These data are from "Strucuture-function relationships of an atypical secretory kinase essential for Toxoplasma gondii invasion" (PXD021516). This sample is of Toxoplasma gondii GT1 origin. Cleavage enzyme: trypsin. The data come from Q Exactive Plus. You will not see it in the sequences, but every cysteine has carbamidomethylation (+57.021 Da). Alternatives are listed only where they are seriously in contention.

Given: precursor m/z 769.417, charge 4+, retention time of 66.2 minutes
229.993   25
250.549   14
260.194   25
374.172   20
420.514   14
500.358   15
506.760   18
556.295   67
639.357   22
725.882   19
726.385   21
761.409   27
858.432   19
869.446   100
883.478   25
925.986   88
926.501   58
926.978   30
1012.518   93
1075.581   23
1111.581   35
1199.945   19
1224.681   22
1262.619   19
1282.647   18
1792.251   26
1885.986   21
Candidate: RLQGPSPFEVLLSEAGGQRPYFSNALLK (prob. 90%)
Share of listed intensity explained: 66% | Backbone bonds with an ion: 9 of 27 | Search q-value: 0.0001 | Protein: Strictosidine synthase subfamily protein (TGGT1_289580, S7UPV6) | Location: 176-203 | Protein's organism: Toxoplasma gondii | Order not fixed by the main ion series: R1-S6, P7-F8, S13-E14, G16-L26, L27-K28
Labelled peaks:
229.993   25 (n/a)
250.549   14 (n/a)
260.194   25 (y2)
374.172   20 (PFE internal)
420.514   14 (n/a)
500.358   15 (n/a)
506.760   18 (b9^2+)
556.295   67 (b10^2+)
639.357   22 (b6)
725.882   19 (y13^2+)
726.385   21 (y13^2+ M+1)
761.409   27 (y14^2+)
858.432   19 (n/a)
869.446   100 (y16^2+)
883.478   25 (b8)
925.986   88 (y17^2+)
926.501   58 (n/a)
926.978   30 (n/a)
1012.518   93 (b9)
1075.581   23 (n/a)
1111.581   35 (b10)
1199.945   19 (n/a)
1224.681   22 (b11)
1262.619   19 (n/a)
1282.647   18 (n/a)
1792.251   26 (n/a)
1885.986   21 (n/a)